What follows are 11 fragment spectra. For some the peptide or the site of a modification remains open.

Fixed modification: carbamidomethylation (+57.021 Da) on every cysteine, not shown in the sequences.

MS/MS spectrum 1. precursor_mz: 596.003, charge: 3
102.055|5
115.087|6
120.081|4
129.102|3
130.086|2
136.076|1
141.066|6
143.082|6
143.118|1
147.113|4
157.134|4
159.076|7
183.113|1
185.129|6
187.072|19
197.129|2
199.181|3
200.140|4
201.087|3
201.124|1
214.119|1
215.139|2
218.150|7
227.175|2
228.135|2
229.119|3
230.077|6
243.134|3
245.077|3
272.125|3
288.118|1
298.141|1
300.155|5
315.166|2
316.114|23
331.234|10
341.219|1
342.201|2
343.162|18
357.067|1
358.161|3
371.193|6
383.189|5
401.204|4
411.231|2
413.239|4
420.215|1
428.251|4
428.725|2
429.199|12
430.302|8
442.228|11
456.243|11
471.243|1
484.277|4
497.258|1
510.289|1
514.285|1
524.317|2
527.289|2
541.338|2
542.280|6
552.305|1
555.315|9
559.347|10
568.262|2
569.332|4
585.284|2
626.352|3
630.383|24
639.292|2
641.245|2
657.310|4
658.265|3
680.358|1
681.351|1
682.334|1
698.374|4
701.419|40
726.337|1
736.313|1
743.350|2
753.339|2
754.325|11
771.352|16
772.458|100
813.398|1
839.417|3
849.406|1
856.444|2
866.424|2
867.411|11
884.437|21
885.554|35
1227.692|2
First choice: not identified

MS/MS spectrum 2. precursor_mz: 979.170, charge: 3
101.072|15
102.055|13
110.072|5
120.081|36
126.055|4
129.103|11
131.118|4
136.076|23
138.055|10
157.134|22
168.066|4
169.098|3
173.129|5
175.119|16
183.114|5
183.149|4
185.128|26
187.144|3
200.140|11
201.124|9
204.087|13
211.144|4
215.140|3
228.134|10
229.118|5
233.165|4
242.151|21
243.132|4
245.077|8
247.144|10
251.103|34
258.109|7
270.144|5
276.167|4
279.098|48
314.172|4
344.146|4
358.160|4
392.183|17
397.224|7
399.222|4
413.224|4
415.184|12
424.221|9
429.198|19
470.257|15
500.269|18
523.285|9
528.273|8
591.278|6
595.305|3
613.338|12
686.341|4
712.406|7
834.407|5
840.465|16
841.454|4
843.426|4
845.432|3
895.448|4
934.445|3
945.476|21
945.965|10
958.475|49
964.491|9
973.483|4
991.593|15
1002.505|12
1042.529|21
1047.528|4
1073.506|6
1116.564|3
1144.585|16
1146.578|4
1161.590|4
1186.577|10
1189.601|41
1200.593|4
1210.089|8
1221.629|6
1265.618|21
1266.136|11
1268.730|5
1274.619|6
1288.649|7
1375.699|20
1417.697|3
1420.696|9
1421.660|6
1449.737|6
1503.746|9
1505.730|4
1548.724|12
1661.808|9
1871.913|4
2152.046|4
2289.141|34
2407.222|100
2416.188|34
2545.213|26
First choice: ALEDVPLSTFSIIQFSLDPEYVASHR with an M+1 precursor [90%]
Modifications: none
Chemical formula: C134H204N32O42
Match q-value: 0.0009
Assignments:
- Imm-Q, 101.072
- Imm-E, 102.055
- Imm-H, 110.072
- Imm-F, 120.081
- Imm-Y, 136.076
- a2, 157.134
- y1, 175.119
- b2, 185.128
- b3, 314.172
- int EDV, 344.146
- int LED, 358.160
- int EYV, 392.183
- int PLST, 399.222
- b4, 429.198
- a5, 500.269
- b5, 528.273
- y7-H2O, 843.426
- y8, 958.475
- y9, 1073.506
- y20-H2O++, 1146.578
- y10, 1186.577
- y24++, 1375.699
- y12, 1420.696
- y13, 1548.724
- y14, 1661.808
- y21, 2407.222

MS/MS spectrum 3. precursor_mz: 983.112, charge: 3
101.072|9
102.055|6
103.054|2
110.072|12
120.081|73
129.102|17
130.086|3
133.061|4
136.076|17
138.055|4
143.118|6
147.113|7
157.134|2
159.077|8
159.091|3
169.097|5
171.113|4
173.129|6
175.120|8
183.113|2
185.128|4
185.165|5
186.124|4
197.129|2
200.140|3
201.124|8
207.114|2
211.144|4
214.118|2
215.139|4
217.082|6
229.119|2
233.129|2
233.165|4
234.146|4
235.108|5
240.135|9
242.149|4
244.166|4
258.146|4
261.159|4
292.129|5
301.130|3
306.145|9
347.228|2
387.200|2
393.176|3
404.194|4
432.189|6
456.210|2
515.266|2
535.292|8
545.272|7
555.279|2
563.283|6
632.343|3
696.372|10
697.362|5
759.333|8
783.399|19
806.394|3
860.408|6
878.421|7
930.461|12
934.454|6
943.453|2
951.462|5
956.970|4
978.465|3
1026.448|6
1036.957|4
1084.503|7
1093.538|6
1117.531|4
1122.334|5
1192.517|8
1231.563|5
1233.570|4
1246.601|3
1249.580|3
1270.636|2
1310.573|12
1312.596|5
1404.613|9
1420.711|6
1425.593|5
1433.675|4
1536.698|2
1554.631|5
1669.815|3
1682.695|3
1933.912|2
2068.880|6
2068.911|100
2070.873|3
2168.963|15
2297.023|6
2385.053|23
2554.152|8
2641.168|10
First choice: TGFSGLSEVPAAFQEDGCYFSPDHISK with an M+1 precursor [99%]
Modifications: only the fixed ones
Chemical formula: C131H188N32O44S
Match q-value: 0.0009
Taxon: Gallus gallus
Assignments:
- Imm-Q, 101.072
- Imm-E, 102.055
- Imm-H, 110.072
- Imm-F, 120.081
- y1-H2O, 129.102
- y1-NH3, 130.086
- Imm-Y, 136.076
- int GL-CO, 143.118
- y1, 147.113
- b2, 159.077
- int PA, 169.097
- int GL, 171.113
- int LS-CO, 173.129
- int LS-H2O, 183.113
- int VP, 197.129
- int LS, 201.124
- int FS-CO, 207.114
- int SE, 217.082
- int EV, 229.119
- y2, 234.146
- int FS, 235.108
- int PAA, 240.135
- int SGL, 258.146
- int GFS, 292.129
- b3, 306.145
- y3, 347.228
- int PAAF, 387.200
- b4, 393.176
- b5-H2O, 432.189
- b6-H2O, 545.272
- b6, 563.283
- y6, 696.372
- y7, 783.399
- b9-H2O, 860.408
- b9, 878.421
- y8, 930.461
- y18-NH3++, 1026.448
- y19++, 1084.503
- y9, 1093.538
- b12, 1117.531
- y21++, 1192.517
- b13-H2O, 1246.601
- y11, 1310.573
- y24-NH3++, 1312.596
- y12, 1425.593
- y13, 1554.631
- y14, 1682.695
- y18, 2068.911
- y20, 2297.023
- y23, 2554.152
- y24, 2641.168

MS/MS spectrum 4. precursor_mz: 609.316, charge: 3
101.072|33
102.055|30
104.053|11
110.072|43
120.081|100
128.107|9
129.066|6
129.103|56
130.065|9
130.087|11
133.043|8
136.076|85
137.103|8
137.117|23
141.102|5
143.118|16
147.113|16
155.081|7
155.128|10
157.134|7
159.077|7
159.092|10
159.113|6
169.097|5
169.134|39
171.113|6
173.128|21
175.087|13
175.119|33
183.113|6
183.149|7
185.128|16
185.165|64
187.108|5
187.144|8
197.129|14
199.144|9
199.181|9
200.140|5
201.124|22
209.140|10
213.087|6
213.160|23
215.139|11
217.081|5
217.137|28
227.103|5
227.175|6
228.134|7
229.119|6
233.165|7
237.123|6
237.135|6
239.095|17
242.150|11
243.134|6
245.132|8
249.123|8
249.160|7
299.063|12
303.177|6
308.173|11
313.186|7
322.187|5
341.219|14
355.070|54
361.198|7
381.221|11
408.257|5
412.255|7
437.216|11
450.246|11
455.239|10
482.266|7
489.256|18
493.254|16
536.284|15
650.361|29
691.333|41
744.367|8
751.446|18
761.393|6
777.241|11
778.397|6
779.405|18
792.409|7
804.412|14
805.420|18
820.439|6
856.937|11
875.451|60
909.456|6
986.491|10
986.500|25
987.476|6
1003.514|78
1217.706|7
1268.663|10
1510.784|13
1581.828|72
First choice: unassigned

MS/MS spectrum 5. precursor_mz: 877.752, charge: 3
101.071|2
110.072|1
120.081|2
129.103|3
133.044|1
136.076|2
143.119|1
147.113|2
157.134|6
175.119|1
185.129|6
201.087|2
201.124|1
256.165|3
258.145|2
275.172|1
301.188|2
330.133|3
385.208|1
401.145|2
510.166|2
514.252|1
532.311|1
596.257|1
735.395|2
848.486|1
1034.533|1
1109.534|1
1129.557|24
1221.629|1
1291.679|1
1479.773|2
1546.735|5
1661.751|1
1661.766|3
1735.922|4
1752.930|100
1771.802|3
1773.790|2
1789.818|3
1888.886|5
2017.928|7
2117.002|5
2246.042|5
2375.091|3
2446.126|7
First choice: ALAEEVEVQDGPDENGELFMRPGK with an M+1 precursor [99%]
Modifications: none
Chemical formula: C112H176N30O41S
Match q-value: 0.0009
Taxon: Gallus gallus
Assignments:
- Imm-Q, 101.071
- Imm-F, 120.081
- y1-H2O, 129.103
- y1, 147.113
- a2, 157.134
- b2, 185.129
- b3, 256.165
- y3, 301.188
- b4, 385.208
- b5, 514.252
- y6, 735.395
- y7, 848.486
- y14, 1546.735
- y15, 1661.766
- y16-H2O, 1771.802
- y16, 1789.818
- y17, 1888.886
- y18, 2017.928
- y19, 2117.002
- y20, 2246.042
- y21, 2375.091
- y22, 2446.126

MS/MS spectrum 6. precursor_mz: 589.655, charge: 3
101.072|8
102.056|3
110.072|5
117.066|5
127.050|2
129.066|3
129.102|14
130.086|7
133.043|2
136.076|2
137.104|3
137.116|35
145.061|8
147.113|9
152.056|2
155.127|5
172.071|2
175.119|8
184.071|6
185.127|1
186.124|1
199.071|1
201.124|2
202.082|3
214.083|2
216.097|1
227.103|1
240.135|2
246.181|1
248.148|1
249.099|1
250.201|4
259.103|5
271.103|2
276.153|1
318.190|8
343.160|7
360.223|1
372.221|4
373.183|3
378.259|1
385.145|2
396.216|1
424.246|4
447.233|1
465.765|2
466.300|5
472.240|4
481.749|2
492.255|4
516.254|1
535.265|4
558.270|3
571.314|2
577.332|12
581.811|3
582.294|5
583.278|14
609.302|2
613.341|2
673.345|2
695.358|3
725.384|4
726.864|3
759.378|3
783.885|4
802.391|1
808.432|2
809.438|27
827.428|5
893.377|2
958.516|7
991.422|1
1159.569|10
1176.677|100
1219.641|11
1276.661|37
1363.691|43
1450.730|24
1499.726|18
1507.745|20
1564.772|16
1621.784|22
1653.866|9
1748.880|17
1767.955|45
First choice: IK(+8)QHVESQPEK(+8)EYK(+8) [99%]
Modifications: a heavy SILAC label on K2, a heavy SILAC label on K11 and a heavy SILAC label on K14
Chemical formula: C59[13C]18H123N15[15N]6O25
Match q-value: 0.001
Assignments:
- Imm-Q, 101.072
- Imm-E, 102.056
- Imm-H, 110.072
- Imm-Y, 136.076
- y1-H2O, 137.116
- y1, 155.127
- b2, 250.201
- y2, 318.190
- b6++, 372.221
- b3, 378.259
- y6-H2O++, 396.216
- y3, 447.233
- y11++, 695.358
- b12++, 725.384
- y12++, 759.378
- y6, 809.438
- y13++, 827.428
- b8, 958.516
- y12-H2O, 1499.726
- y13, 1653.866

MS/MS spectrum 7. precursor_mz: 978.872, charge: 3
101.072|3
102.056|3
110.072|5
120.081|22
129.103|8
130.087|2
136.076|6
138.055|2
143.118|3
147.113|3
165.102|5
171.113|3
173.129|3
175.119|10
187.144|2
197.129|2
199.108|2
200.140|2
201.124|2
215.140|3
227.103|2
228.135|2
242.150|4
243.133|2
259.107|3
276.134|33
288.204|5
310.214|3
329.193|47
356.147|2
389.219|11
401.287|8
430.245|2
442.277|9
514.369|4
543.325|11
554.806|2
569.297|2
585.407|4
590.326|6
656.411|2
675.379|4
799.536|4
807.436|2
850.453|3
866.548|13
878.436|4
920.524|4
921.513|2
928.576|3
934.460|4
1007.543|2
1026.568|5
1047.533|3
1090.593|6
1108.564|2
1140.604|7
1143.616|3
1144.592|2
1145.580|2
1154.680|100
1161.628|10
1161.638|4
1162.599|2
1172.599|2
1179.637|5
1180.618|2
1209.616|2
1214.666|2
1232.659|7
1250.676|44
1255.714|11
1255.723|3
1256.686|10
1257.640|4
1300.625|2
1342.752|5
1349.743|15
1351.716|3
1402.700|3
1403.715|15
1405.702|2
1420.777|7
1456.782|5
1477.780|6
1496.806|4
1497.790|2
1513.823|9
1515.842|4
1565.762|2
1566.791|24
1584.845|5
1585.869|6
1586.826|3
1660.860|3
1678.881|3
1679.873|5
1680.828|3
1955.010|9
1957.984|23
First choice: LTLVQHDLSTAAVAGNSTPEETLALLIR with an M+1 precursor [99%]
Modifications: none
Chemical formula: C128H217N35O43
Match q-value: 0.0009
Taxon: Gallus gallus
Assignments:
- Imm-Q, 101.072
- Imm-E, 102.056
- Imm-H, 110.072
- int AV-CO, 143.118
- int AV, 171.113
- int LS-CO, 173.129
- y1, 175.119
- a2, 187.144
- b2-H2O, 197.129
- int TP, 199.108
- int VQ-CO, 200.140
- int LS, 201.124
- b2, 215.140
- int PE, 227.103
- int VQ, 228.135
- int AAV, 242.150
- y2, 288.204
- b3-H2O, 310.214
- int PEE, 356.147
- y3, 401.287
- y4, 514.369
- b10++, 554.806
- y5, 585.407
- b11++, 590.326
- b13++, 675.379
- y7, 799.536
- b7, 807.436
- b8, 920.524
- y8, 928.576
- b9, 1007.543
- b10-H2O, 1090.593
- y10, 1154.680
- b11-H2O, 1161.628
- b11-NH3, 1162.599
- b11, 1179.637
- b12-H2O, 1232.659
- b12, 1250.676
- y11, 1255.723
- y12, 1342.752
- b13, 1349.743
- y26-NH3++, 1351.716
- b14, 1420.777
- y13, 1456.782
- b15, 1477.780
- y14-NH3, 1496.806
- y14, 1513.823
- y15, 1584.845
- b17-H2O, 1660.860
- b17, 1678.881
- b17 isotope, 1679.873

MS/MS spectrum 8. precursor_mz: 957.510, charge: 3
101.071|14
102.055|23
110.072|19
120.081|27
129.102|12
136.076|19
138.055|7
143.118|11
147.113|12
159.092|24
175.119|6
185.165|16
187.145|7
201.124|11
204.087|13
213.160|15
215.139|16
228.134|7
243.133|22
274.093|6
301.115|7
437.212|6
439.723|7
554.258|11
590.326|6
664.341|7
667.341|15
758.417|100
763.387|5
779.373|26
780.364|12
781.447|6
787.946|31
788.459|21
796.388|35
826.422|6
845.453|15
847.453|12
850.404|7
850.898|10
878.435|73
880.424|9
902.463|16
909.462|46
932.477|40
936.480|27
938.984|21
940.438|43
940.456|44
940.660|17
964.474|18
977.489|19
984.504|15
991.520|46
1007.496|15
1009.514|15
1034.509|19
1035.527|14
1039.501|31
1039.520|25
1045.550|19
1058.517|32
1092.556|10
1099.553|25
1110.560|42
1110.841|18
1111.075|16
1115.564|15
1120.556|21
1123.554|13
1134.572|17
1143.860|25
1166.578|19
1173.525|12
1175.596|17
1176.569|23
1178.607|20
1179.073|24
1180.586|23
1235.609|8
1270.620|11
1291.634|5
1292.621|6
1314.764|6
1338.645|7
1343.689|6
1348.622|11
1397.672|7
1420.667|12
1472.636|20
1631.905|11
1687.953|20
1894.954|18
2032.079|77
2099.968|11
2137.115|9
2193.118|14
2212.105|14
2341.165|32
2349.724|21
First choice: MSVPDLGPAVASLISSGPRTSSPATAKDR with an M+2 precursor [60%]
Assignments:
- y1, 175.119
- y5, 590.326
- y7, 758.417
- b8-H2O, 779.373
- y8, 845.453
- b9-H2O, 850.404
- y9, 932.477
- y13, 1343.689

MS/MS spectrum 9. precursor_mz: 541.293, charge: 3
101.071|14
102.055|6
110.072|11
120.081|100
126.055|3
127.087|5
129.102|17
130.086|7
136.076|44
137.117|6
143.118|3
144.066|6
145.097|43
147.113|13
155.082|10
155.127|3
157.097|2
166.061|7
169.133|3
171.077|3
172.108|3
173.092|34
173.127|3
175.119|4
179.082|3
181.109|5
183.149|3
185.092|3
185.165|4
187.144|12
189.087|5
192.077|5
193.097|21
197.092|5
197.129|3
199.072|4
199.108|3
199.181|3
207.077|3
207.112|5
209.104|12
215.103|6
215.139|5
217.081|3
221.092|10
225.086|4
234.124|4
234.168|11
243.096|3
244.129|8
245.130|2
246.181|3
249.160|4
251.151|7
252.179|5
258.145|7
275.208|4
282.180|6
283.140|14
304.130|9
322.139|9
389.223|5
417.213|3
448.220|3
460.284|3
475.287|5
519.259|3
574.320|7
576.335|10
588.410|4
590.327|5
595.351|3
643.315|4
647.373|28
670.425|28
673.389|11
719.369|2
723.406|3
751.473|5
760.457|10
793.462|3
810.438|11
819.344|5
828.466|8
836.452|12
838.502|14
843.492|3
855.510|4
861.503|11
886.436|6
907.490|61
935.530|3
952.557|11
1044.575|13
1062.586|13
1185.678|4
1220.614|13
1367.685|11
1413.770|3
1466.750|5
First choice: no peptide assigned

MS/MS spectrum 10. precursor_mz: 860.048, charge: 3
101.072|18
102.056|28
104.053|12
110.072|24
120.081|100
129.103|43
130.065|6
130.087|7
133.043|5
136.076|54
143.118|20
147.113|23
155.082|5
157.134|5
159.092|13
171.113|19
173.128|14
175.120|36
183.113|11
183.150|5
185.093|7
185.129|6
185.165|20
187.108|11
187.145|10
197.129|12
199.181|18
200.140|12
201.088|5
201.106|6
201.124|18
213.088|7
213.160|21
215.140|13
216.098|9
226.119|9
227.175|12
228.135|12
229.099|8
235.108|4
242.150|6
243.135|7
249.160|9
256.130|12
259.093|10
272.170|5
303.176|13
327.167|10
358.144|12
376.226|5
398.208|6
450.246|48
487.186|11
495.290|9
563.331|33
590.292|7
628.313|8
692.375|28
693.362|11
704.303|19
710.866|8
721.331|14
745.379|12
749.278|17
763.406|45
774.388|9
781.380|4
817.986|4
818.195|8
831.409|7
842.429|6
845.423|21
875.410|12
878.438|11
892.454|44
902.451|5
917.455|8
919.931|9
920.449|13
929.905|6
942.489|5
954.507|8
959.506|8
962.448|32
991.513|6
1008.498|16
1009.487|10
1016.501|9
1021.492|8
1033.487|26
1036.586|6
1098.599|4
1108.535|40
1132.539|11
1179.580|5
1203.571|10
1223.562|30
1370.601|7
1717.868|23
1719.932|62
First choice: AVTNFGMPMEEFDSEEAEIFQR with an M+1 precursor [99%]
Modifications: none
Chemical formula: C112H165N27O39S2
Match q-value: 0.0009
Taxon: Gallus gallus
Assignments:
- Imm-Q, 101.072
- Imm-E, 102.056
- Imm-M, 104.053
- Imm-F, 120.081
- a2, 143.118
- b2, 171.113
- y1, 175.120
- y2, 303.176
- int PME, 358.144
- y3, 450.246
- int PMEE, 487.186
- y4, 563.331
- b6, 590.292
- y5, 692.375
- b7-NH3, 704.303
- b7, 721.331
- int PMEEFD, 749.278
- y6, 763.406
- y7-NH3, 875.410
- y7, 892.454
- y8, 1021.492
- y9, 1108.535
- y10, 1223.562
- y11, 1370.601

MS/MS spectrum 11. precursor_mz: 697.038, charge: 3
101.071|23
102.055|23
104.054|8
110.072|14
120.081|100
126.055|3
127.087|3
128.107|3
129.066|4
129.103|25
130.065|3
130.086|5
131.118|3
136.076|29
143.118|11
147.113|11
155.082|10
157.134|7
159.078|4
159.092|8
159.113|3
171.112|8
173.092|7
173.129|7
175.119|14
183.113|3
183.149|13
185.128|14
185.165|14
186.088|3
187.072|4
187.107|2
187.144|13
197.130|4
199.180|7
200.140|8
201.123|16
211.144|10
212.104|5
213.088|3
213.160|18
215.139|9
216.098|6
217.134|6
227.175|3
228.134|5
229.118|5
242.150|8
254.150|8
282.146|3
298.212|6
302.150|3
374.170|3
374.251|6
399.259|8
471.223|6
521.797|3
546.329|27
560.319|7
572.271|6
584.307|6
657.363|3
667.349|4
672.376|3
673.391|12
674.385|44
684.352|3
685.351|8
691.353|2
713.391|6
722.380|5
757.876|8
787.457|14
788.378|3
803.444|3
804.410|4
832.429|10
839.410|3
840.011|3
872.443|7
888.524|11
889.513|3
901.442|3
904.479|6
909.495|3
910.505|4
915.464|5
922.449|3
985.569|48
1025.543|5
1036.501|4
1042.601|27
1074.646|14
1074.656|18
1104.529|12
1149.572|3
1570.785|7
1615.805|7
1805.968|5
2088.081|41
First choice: LPPFETFSQGPTLQFTLR(+10) [99%]
Modifications: a heavy SILAC label on R18
Chemical formula: C92[13C]6H147N19[15N]4O27
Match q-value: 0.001
Taxon: Gallus gallus
Assignments:
- Imm-Q, 101.071
- Imm-E, 102.055
- Imm-F, 120.081
- a2, 183.149
- y1, 185.128
- b2, 211.144
- y2, 298.212
- int PFE, 374.170
- y3, 399.259
- int PPFE, 471.223
- y9++, 521.797
- y4, 546.329
- int PPFET, 572.271
- b5, 584.307
- y5-NH3, 657.363
- b6-H2O, 667.349
- y5, 674.385
- b6, 685.351
- precursor-NH3+++, 691.353
- y6, 787.457
- b7, 832.429
- y7, 888.524
- b8-H2O, 901.442
- y8, 985.569
- y9, 1042.601
- b10, 1104.529

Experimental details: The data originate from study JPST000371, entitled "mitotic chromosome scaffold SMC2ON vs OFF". This one is from Gallus gallus. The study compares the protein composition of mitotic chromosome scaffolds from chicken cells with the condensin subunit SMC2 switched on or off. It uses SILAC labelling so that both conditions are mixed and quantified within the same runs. Cleaved with trypsin. Acquisition instrument: LTQ Orbitrap Velos.